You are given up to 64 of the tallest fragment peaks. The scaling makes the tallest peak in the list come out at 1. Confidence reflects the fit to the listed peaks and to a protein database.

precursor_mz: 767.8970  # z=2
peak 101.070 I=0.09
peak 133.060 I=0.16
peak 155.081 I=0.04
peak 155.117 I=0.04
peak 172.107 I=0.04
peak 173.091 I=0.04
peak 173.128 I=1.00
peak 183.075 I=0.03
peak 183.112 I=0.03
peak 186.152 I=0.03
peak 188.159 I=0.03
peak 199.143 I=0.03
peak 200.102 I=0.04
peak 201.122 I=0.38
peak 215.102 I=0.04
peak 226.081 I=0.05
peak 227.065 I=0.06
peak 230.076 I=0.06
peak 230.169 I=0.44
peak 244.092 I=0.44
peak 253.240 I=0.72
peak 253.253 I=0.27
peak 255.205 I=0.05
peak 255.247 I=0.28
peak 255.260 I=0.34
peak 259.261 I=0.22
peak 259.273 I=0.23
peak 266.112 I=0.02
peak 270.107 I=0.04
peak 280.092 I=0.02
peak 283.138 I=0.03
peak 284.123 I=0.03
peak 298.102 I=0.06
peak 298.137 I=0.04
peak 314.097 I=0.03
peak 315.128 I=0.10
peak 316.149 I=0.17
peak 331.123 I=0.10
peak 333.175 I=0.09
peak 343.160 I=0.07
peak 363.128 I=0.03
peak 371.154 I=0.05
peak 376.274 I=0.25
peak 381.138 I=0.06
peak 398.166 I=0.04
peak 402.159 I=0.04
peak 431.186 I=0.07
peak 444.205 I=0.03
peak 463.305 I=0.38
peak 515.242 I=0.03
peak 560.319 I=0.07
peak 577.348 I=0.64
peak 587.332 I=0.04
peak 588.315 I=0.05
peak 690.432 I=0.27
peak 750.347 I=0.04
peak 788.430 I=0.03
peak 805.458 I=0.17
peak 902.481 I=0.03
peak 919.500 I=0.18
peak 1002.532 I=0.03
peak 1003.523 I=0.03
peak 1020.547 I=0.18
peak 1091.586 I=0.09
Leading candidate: TVDQATNDINSK(tmt), 0.99
Modified residues: a TMT 6/10/11-plex tag on K12
Theoretical neutral mass: 1533.7838 Da
Backbone bonds with an ion: 10 of 11
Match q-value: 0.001
From protein: ZP domain-containing protein (MGAL_10B052630, A0A8B6FDI6)
Taxon: Mytilus galloprovincialis
Measured neutral mass: 1533.779 Da
Stretches of unproven order: T1-V2
Peak identities: [(101.07, "imm(Q)"), (155.08, "internal AT-H2O"), (172.11, "internal QA-CO"), (173.09, "internal AT"), (173.13, "a2"), (183.11, "b2-H2O"), (200.10, "internal QA"), (201.12, "b2"), (215.10, "internal VD"), (230.08, "internal ND"), (230.17, "whole tag"), (244.09, "internal DQ"), (298.14, "b3-H2O"), (315.13, "internal DQA"), (316.15, "b3"), (331.12, "internal TND"), (343.16, "internal VDQ"), (376.27, "y1"), (402.16, "internal ATND"), (444.21, "b4"), (463.31, "y2"), (515.24, "b5"), (560.32, "y3-NH3"), (577.35, "y3"), (690.43, "y4"), (788.43, "y5-NH3"), (805.46, "y5"), (902.48, "y6-NH3"), (919.50, "y6"), (1002.53, "y7-H2O"), (1003.52, "y7-NH3"), (1020.55, "y7"), (1091.59, "y8")]

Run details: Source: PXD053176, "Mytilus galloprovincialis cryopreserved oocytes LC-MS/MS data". The sample comes from Mytilus galloprovincialis. The proteins had been digested by trypsin. Spectra were acquired on LTQ Orbitrap Elite.